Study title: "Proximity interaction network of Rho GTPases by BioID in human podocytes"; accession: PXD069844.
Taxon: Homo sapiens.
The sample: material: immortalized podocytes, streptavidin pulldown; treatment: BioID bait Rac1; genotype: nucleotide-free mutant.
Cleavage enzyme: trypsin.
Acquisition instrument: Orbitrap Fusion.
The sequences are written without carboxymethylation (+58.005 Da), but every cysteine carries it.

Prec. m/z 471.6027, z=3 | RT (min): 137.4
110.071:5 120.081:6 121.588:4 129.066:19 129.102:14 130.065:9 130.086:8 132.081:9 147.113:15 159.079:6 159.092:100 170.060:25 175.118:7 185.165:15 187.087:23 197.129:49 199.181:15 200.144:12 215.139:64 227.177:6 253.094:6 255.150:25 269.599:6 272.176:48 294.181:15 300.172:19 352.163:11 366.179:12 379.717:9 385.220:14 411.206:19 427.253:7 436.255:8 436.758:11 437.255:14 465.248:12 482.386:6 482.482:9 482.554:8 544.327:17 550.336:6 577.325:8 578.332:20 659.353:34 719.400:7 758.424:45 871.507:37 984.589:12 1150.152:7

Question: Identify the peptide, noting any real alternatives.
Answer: EIWLLVDHLFK
Chance of being right: 0.99

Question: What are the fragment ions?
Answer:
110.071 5 imm H
120.081 6 imm F
121.588 4 ?
129.066 19 ?
129.102 14 y1-H2O
130.065 9 ?
130.086 8 y1-NH3
132.081 9 ?
147.113 15 y1
159.079 6 ?
159.092 100 imm W
170.060 25 ?
175.118 7 ?
185.165 15 ?
187.087 23 ?
197.129 49 ?
199.181 15 internal LL-CO
200.144 12 ?
215.139 64 a2
227.177 6 internal LL
253.094 6 internal DH
255.150 25 ?
269.599 6 ?
272.176 48 internal IW-CO
294.181 15 y2
300.172 19 internal IW
352.163 11 internal VDH
366.179 12 internal DHL
379.717 9 y6^2
385.220 14 ?
411.206 19 b3-H2O
427.253 7 y7-H2O^2
436.255 8 y7^2
436.758 11 ?
437.255 14 ?
465.248 12 internal LVDH
482.386 6 ?
482.482 9 ?
482.554 8 ?
544.327 17 y4
550.336 6 ?
577.325 8 y9-NH3^2
578.332 20 ?
659.353 34 y5
719.400 7 ?
758.424 45 y6
871.507 37 y7
984.589 12 y8
1150.152 7 ?